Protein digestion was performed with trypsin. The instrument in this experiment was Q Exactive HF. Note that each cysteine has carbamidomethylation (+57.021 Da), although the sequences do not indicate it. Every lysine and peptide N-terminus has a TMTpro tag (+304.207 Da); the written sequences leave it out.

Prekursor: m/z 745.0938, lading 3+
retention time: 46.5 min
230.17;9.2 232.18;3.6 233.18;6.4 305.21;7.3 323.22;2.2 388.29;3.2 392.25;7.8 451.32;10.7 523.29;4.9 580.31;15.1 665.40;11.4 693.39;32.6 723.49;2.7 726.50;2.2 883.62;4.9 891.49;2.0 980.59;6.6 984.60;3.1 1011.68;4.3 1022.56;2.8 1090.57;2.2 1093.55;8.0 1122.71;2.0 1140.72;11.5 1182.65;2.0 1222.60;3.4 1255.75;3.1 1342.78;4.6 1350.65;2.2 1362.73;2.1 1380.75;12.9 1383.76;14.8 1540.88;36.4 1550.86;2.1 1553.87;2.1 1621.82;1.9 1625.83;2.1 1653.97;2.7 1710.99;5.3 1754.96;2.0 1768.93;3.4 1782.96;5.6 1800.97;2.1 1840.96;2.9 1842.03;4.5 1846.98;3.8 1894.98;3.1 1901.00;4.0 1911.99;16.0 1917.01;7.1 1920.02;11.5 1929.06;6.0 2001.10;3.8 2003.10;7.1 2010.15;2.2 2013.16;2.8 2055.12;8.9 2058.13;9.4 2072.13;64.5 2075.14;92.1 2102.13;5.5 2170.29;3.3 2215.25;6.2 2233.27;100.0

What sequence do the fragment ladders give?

For precursor m/z 745.0938 and charge 3+: neutral mass 2232.260 Da.

For the y series, read from the C-terminus and start from water plus a proton (19.018):
y1 451.32: +432.30 = K(+304.21)
y2 883.62: +432.30 = K(+304.21)
y3 1011.68: +128.06 = Q
y4 1140.72: +129.04 = E
y5 1255.75: +115.03 = D
y6 1342.78: +87.03 = S
y8 1540.88: +198.10 = a gap, perhaps P + T
y9 1653.97: +113.09 = L/I
y10 1710.99: +57.02 = G
y11 1842.03: +131.04 = M
Intact peptide (MH+) less the final y ion: 391.24 = S with the terminal +304.21

Reading the b ions from the N-terminus, with a proton (1.007) as the start:
b1 392.25: +391.24 = S with the terminal +304.21
b2 523.29: +131.04 = M
b3 580.31: +57.02 = G
b4 693.39: +113.08 = L/I
b6 891.49: +198.10 = a gap, perhaps P + T
b8 1093.55: +202.06 = a gap, perhaps A + M, or D + S
b9 1222.60: +129.05 = E
b10 1350.65: +128.05 = Q
b11 1782.96: +432.31 = K(+304.21)
Difference between MH+ less water and the last b ion: 432.30 = K(+304.21)

Putting the steps together: SMGL[198.10 Da]SDEQKK. This is not a full sequence. Any L could be I.

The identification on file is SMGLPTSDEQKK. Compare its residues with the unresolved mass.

198.10 Da is PT, whose residues add up to 198.100.
Peptide mass: 2232.261 Da (calculated).

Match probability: 99%
Peak identities:
305.21 → whole tag
392.25 → b1
451.32 → y1
523.29 → b2
580.31 → b3
665.40 → a4
693.39 → b4
883.62 → y2
891.49 → b6
1011.68 → y3
1093.55 → b8
1122.71 → y4-H2O
1140.72 → y4
1222.60 → b9
1255.75 → y5
1342.78 → y6
1350.65 → b10
1540.88 → y8
1653.97 → y9
1710.99 → y10
1754.96 → a11
1782.96 → b11
1842.03 → y11
2233.27 → prec